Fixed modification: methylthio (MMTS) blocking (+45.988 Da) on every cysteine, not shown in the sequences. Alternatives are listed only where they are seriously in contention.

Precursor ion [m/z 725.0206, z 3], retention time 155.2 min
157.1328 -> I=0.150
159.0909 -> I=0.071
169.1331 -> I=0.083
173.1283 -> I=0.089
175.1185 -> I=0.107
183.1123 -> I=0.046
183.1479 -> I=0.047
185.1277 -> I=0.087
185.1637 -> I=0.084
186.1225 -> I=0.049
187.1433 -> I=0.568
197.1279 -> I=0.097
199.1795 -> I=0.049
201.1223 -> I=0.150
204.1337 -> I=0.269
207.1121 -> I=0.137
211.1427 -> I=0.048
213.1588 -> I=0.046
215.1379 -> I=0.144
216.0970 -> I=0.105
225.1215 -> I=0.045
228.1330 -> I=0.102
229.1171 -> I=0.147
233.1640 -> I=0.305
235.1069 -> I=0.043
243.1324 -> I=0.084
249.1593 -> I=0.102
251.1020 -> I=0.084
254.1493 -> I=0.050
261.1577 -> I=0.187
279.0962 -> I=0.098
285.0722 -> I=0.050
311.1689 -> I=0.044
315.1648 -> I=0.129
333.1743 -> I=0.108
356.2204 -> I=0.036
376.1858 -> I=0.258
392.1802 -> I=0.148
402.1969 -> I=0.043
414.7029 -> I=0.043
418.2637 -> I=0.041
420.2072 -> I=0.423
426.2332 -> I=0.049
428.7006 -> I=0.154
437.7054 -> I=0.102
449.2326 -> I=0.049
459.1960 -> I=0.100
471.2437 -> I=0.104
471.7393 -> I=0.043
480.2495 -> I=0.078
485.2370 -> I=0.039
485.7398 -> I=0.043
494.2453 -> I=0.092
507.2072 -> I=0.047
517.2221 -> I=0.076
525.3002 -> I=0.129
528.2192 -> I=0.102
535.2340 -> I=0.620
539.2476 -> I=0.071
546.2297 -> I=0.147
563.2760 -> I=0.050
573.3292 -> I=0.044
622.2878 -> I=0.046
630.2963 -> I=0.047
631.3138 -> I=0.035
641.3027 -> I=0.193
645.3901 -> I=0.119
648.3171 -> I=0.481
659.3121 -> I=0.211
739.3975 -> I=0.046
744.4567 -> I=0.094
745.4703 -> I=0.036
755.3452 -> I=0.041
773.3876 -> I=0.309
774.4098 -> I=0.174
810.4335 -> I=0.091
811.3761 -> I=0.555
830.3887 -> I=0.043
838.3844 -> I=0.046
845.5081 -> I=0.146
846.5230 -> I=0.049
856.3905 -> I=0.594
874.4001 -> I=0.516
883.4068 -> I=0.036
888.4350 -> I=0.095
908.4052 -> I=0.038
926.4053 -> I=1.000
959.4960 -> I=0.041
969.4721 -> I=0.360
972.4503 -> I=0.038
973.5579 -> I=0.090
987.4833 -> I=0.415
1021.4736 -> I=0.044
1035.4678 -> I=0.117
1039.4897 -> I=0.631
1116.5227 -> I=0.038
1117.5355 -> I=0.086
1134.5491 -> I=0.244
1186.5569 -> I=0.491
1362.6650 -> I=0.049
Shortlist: {"SFSHSINTLFLDYIDSEGK": "99%"}
Elemental formula: C98H145N23O33; Calculated monoisotopic mass: 2172.0375 Da; Error: +1.1 ppm; Cleavages seen: 14 of 18; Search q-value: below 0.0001; Protein match: Phosphopantothenate--cysteine ligase CAB2 (CAB2, P40506); Position in protein: 133-151; Taxon: Saccharomyces cerevisiae; Order not fixed by the main ion series: S1-F2, S3-H4, N7-T8, G18-K19
Labelled peaks: 204.13: y2; 333.17: y3; 420.21: y4; 535.23: y5; 648.32: y6; 811.38: y7; 926.41: y8; 1039.49: y9; 1186.56: y10; 235.11: b2; 459.20: b4; 546.23: b5; 659.31: b6; 874.40: b8; 437.71: b8++; 987.48: b9; 494.25: b9++; 1134.55: b10; 1362.67: b12; 186.12: y2-H2O; 315.16: y3-H2O; 402.20: y4-H2O; 517.22: y5-H2O; 908.41: y8-H2O; 1021.47: y9-H2O; 528.22: b5-H2O; 641.30: b6-H2O; 755.35: b7-H2O; 856.39: b8-H2O; 428.70: b8-H2O++; 969.47: b9-H2O; 485.24: b9-H2O++; 1117.54: b10-NH3; 207.11: a2; 631.31: a6; 959.50: a9; 173.13: internal SI-CO; 183.11: internal SI-H2O; 187.14: internal TL-CO; 197.13: internal TL-H2O; 201.12: internal SI; 215.14: internal TL; 216.10: internal NT; 228.13: internal IN; 229.12: internal LD; 233.16: internal LF-CO; 251.10: internal DY-CO; 261.16: internal LF; 279.10: internal DY; 376.19: internal FLD; 392.18: internal LDY; 507.21: internal DYID; 539.25: internal FLDY; 485.74: b9-H2O++ isotope

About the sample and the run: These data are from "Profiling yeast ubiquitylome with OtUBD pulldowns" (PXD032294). Sample source (organism): Saccharomyces cerevisiae. Recorded for this sample: material: whole cell lysate, affinity pulldown eluate; medium: YPD; time: mid-exponential phase. Protein digestion was performed with trypsin. Measurements were performed with Q Exactive as the instrument.